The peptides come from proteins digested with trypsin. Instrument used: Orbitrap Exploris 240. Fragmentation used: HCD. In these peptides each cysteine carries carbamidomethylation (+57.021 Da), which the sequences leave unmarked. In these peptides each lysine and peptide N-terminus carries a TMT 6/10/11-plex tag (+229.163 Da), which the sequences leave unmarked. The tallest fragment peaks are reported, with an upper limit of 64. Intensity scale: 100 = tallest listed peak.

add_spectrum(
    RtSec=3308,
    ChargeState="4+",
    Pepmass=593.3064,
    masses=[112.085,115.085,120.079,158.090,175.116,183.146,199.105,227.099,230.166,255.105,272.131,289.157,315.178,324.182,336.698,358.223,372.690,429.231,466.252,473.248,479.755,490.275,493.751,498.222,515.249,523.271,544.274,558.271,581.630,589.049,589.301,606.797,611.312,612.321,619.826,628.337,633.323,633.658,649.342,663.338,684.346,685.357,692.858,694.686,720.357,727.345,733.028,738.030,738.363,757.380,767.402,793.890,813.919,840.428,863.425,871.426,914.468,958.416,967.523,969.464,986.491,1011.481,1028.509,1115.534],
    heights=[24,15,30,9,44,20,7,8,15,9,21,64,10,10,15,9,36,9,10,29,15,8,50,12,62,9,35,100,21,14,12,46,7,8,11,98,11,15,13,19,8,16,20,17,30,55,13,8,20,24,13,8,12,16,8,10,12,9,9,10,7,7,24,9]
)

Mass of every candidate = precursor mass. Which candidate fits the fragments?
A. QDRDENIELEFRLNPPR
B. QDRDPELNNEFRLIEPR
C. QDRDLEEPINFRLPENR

C, that is, QDRDLEEPINFRLPENR. b and y ions matched: 7 for A, 7 for B and 25 for C.

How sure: firm, 99%
Peak assignments:
- 112.085: immonium R-17
- 120.079: immonium F
- 158.090: y1-17
- 175.116: y1
- 199.105: int EP-28
- 227.099: int EP
- 230.166: tag ion
- 272.131: y2-17
- 289.157: y2
- 315.178: b3^2+
- 358.223: b1
- 372.690: b4^2+
- 429.231: b5^2+
- 466.252: y7^2+
- 473.248: b2
- 493.751: b6^2+
- 498.222: y4-17
- 515.249: y4
- 523.271: y8^2+
- 558.271: b7^2+
- 581.630: b12^3+
- 589.049: p-17^4+
- 589.301: p-17^4+ isotope
- 606.797: b8^2+
- 612.321: b3-17
- 619.826: y10-17^2+
- 628.337: y5
- 633.323: y15^3+
- 633.658: y15^3+ isotope
- 663.338: b9^2+
- 684.346: y11-17^2+
- 692.858: y11^2+
- 694.686: b15^3+
- 720.357: b10^2+
- 727.345: b4-17
- 757.380: y12^2+
- 767.402: y6-17
- 793.890: b11^2+
- 813.919: y13^2+
- 840.428: b5-17
- 863.425: b12-17^2+
- 871.426: y14^2+
- 914.468: y7-17
- 969.464: b6-17
- 986.491: b6
- 1028.509: y8-17
- 1115.534: b7